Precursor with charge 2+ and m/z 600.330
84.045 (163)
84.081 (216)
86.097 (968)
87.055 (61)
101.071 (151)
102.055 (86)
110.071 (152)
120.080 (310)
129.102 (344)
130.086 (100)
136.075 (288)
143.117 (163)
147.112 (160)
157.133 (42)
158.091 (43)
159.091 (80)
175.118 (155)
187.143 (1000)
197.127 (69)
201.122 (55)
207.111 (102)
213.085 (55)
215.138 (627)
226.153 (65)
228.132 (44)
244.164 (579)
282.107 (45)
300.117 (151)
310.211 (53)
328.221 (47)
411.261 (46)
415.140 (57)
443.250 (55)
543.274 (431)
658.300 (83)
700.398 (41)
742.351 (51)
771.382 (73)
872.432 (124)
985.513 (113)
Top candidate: TLLTLDPSDPK (secure)
Mods: none; Formula: C53H90N12O19; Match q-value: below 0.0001
Labelled peaks: y1 147.112, y2 244.164, y5 543.274, y6 658.300, y7 771.382, y8 872.432, y9 985.513, b2 215.138, b3 328.221, y1-H2O 129.102, y1-NH3 130.086, y2-H2O 226.153, b2-H2O 197.127, b3-H2O 310.211, b4-H2O 411.261, a2 187.143, DP internal 213.085, DPS-H2O internal 282.107, DPS internal 300.117, DPSD internal 415.140, LTLD internal 443.250, immonium K-NH3 84.081, immonium L/I 86.097

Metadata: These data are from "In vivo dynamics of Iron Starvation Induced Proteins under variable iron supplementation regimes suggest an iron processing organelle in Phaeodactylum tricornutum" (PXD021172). The origin of the sample is Phaeodactylum tricornutum. Sample details: material: cells. The protein sample was treated with trypsin for digestion. Acquisition instrument: Q Exactive Plus.